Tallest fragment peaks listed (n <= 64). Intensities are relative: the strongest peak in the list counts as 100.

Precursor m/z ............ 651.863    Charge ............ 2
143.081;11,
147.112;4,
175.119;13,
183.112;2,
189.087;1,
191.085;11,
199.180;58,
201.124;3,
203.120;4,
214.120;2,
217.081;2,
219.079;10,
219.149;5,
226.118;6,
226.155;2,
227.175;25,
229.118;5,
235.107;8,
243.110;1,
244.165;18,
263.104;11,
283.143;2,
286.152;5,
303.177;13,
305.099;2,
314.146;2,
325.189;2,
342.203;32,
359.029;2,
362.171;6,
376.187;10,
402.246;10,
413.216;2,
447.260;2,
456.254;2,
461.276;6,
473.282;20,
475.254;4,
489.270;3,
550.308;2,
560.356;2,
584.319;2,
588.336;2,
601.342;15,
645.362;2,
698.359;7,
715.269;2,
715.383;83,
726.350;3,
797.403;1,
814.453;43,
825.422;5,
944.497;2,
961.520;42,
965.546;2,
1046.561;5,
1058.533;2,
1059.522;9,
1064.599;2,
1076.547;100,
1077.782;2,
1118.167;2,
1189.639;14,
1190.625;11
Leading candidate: ILDFVNQAVQR, 99%
Modified residues: none | Elemental formula: C58H95N17O17 | Intensity explained: 82% | Bond coverage: 10 of 10 | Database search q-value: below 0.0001 | Observed mass: 1301.711 Da
Peaks accounted for:
143.081;11 = none,
147.112;4 = none,
175.119;13 = y(1),
183.112;2 = none,
189.087;1 = none,
191.085;11 = none,
199.180;58 = a(2),
201.124;3 = int(LD-CO),
203.120;4 = none,
214.120;2 = int(VN),
217.081;2 = none,
219.079;10 = none,
219.149;5 = none,
226.118;6 = none,
226.155;2 = none,
227.175;25 = b(2),
229.118;5 = int(LD),
235.107;8 = int(DF-CO),
243.110;1 = int(NQ),
244.165;18 = none,
263.104;11 = int(DF),
283.143;2 = none,
286.152;5 = y(2)-NH3,
303.177;13 = y(2),
305.099;2 = none,
314.146;2 = int(NQA),
325.189;2 = none,
342.203;32 = b(3),
359.029;2 = none,
362.171;6 = int(DFV),
376.187;10 = int(LDF),
402.246;10 = y(3),
413.216;2 = int(VNQA),
447.260;2 = none,
456.254;2 = y(4)-NH3,
461.276;6 = a(4),
473.282;20 = y(4),
475.254;4 = int(LDFV),
489.270;3 = b(4),
550.308;2 = none,
560.356;2 = none,
584.319;2 = y(5)-NH3,
588.336;2 = b(5),
601.342;15 = y(5),
645.362;2 = none,
698.359;7 = y(6)-NH3,
715.269;2 = none,
715.383;83 = y(6),
726.350;3 = none,
797.403;1 = none,
814.453;43 = y(7),
825.422;5 = none,
944.497;2 = y(8)-NH3,
961.520;42 = y(8),
965.546;2 = none,
1046.561;5 = none,
1058.533;2 = y(9)-H2O,
1059.522;9 = y(9)-NH3,
1064.599;2 = none,
1076.547;100 = y(9),
1077.782;2 = none,
1118.167;2 = none,
1189.639;14 = y(10),
1190.625;11 = none

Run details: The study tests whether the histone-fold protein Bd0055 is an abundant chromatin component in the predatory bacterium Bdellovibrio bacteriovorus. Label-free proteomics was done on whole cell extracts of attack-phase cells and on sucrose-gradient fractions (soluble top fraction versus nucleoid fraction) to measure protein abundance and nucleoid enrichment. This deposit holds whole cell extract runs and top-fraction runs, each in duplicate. The sample: organism: Bdellovibrio bacteriovorus; material: cells; extract: whole cell extract; method: Q Exactive, HCD, 120 min gradient. For digestion, trypsin was used. The experiment used HCD for fragmentation.